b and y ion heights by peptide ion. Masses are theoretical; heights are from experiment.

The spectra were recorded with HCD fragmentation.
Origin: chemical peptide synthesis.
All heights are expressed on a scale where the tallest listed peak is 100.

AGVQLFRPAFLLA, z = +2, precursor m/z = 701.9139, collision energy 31
203.1390 46 y2
228.1343 23 b3
316.2231 3 y3
356.1928 16 b4
386.7269 4 b7(2+)
469.2769 13 b5
470.7718 20 b9(2+)
544.3060 25 b10(2+)
600.8480 15 b11(2+)
631.3813 8 y6
772.4464 34 b7
787.4825 17 y7
934.5509 45 y8
940.5363 24 b9
1047.6350 35 y9
1087.6047 89 b10
1175.6935 19 y10
1200.6888 100 b11

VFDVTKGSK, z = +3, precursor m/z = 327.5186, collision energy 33
147.1128 31 y1
234.1448 24 y2
247.1441 3 b2
260.6581 4 y5(2+)
291.1663 96 y3
310.1923 8 y6(2+)
362.1711 7 b3
367.7058 4 y7(2+)
374.2054 8 b7(2+)
419.2613 48 y4
441.2400 2 y8(2+)
520.3090 100 y5
619.3774 53 y6
734.4043 62 y7

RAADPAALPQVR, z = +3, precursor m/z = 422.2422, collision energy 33
175.1190 9 y1
250.1530 19 y4(2+)
256.1348 7 b5(2+)
274.1874 4 y2
291.6534 2 b6(2+)
299.1826 2 b3
402.2459 9 y3
414.2096 69 b4
499.2987 100 y4
511.2623 17 b5
582.2994 29 b6
612.3828 10 y5
653.3365 48 b7
683.4199 23 y6
754.4570 2 y7
766.4206 2 b8

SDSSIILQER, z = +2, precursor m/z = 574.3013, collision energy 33
175.1190 36 y1
203.0663 35 b2
290.0983 11 b3
304.1616 9 y2
329.6978 2 y5(2+)
377.1303 6 b4
432.2201 24 y3
490.2144 5 b5
545.3042 67 y4
603.2985 2 b6
658.3882 100 y5
771.4723 34 y6
858.5043 17 y7
945.5364 19 y8
1060.5634 1 y9